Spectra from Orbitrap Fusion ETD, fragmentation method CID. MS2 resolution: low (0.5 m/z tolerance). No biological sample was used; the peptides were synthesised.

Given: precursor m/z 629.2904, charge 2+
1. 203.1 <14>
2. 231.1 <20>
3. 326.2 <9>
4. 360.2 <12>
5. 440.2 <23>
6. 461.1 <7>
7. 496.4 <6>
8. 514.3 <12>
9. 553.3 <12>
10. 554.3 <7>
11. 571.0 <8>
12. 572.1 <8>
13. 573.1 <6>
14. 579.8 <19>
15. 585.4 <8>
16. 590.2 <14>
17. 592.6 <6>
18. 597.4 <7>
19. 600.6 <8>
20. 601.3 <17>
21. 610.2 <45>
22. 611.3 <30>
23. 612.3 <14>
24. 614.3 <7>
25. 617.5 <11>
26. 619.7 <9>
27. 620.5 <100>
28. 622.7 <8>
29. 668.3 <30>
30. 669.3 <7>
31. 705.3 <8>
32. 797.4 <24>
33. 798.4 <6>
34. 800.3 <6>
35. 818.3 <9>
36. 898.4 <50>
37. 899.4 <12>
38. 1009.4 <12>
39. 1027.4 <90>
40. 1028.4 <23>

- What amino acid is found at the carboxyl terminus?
  Histidine, H.

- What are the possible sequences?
  VMETEDLNLGH
Estimated probability: 0.99
Other candidates: none in contention

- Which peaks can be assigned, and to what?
  * 326.2 = y3
* 440.2 = y4
* 553.3 = y5
* 668.3 = y6
* 797.4 = y7
* 898.4 = y8
* 1027.4 = y9
* 514.3 = y9^2
* 579.8 = y10^2
* 231.1 = b2
* 360.2 = b3
* 461.1 = b4
* 590.2 = b5
* 705.3 = b6
* 818.3 = b7
* 1009.4 = y9-18
* 572.1 = b5-18
* 800.3 = b7-18
* 203.1 = a2
* 620.5 = parent-18^2
* 669.3 = y6 isotope
* 798.4 = y7 isotope
* 899.4 = y8 isotope
* 1028.4 = y9 isotope

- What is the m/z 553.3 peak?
  Identity of m/z 553.3: y5 - the last 5 residues (LNLGH), charge 1+.

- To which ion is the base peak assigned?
  The ion parent-18^2 gives the peak at m/z 620.5; it corresponds to the whole peptide after loss of water.

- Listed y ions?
  y3, y4, y5, y6, y7, y8, y9 and y10.

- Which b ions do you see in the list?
  b2, b3, b4, b5, b6 and b7.